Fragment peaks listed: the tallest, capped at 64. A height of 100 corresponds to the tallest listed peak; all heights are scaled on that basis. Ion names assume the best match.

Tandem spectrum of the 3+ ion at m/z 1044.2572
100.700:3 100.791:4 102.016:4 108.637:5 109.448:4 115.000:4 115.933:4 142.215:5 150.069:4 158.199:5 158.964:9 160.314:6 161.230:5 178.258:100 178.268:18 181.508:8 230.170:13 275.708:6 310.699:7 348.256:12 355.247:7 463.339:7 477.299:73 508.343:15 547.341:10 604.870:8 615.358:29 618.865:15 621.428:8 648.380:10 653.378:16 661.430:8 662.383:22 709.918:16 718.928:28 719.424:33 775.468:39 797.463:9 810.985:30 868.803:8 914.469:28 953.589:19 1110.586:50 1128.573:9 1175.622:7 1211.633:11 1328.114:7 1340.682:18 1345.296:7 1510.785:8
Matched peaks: {"b3++": 477.30, "y5": 615.36, "b5++": 618.87, "b6-H2O++": 653.38, "b6++": 662.38, "b7-H2O++": 709.92, "b7++": 718.93, "b7++ isotope": 719.42, "b8++": 775.47, "b9++": 810.99, "y8": 914.47, "b3": 953.59, "y10": 1110.59, "y11": 1211.63, "y12": 1340.68, "y14": 1510.79}
Putative peptide: (+304.21)-K(+304.21)TDPWSLLAAVETPVPSDLQAQR
Confidence in the match: firm
Other candidates: none found
Molecular formula: C128[13C]14H230N32[15N]4O42
Precursor error: +5.7 ppm
Explained intensity: 56%
Bond coverage: 11 of 22

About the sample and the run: Species: Mus musculus. The sample was digested using trypsin. Recorded with HCD fragmentation (instrument: Orbitrap Fusion Lumos).